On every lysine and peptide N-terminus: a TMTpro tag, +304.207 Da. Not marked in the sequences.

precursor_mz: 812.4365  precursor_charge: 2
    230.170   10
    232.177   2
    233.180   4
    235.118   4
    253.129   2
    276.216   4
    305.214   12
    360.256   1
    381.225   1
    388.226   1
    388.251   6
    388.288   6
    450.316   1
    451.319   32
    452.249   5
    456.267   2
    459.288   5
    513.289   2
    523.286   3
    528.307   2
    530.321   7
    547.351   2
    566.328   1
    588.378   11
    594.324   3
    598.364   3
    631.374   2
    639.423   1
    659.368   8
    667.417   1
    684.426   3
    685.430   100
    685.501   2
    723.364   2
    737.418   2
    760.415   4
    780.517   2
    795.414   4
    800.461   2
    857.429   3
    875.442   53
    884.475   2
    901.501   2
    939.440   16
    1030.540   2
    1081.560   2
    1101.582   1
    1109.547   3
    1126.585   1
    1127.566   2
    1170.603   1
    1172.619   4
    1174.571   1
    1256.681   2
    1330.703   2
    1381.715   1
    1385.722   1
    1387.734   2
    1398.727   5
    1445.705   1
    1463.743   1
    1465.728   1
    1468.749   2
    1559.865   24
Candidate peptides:
  M[Oxidation]AAETDPHK (prob. 0.99)
PTMs: oxidation on M1
Monoisotopic mass: 1622.8583 Da
Matched intensity: 71%
Backbone bonds with an ion: 8 of 8
Protein's organism: Mus musculus
Fragment ions:
    230.170   10 ?
    232.177   2 ?
    233.180   4 ?
    235.118   4 PH internal
    253.129   2 ?
    276.216   4 ?
    305.214   12 tag ion
    360.256   1 ?
    381.225   1 ?
    388.226   1 ?
    388.251   6 ?
    388.288   6 ?
    450.316   1 ?
    451.319   32 y1
    452.249   5 b1
    456.267   2 ?
    459.288   5 b2-64
    513.289   2 ?
    523.286   3 b2
    528.307   2 ?
    530.321   7 b3-64
    547.351   2 ?
    566.328   1 a3
    588.378   11 y2
    594.324   3 b3
    598.364   3 ?
    631.374   2 ?
    639.423   1 ?
    659.368   8 b4-64
    667.417   1 y3-18
    684.426   3 ?
    685.430   100 y3
    685.501   2 ?
    723.364   2 b4
    737.418   2 ?
    760.415   4 b5-64
    780.517   2 ?
    795.414   4 ?
    800.461   2 y4
    857.429   3 ?
    875.442   53 b6-64
    884.475   2 y5-17
    901.501   2 y5
    939.440   16 b6
    1030.540   2 y6
    1081.560   2 ?
    1101.582   1 y7
    1109.547   3 b8-64
    1126.585   1 ?
    1127.566   2 ?
    1170.603   1 ?
    1172.619   4 y8
    1174.571   1 ?
    1256.681   2 ?
    1330.703   2 ?
    1381.715   1 ?
    1385.722   1 ?
    1387.734   2 ?
    1398.727   5 ?
    1445.705   1 ?
    1463.743   1 ?
    1465.728   1 ?
    1468.749   2 ?
    1559.865   24 ?

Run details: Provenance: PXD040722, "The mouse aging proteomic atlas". The biological source of the sample is Mus musculus. Protease: trypsin. MS/MS acquired on Orbitrap Fusion Lumos.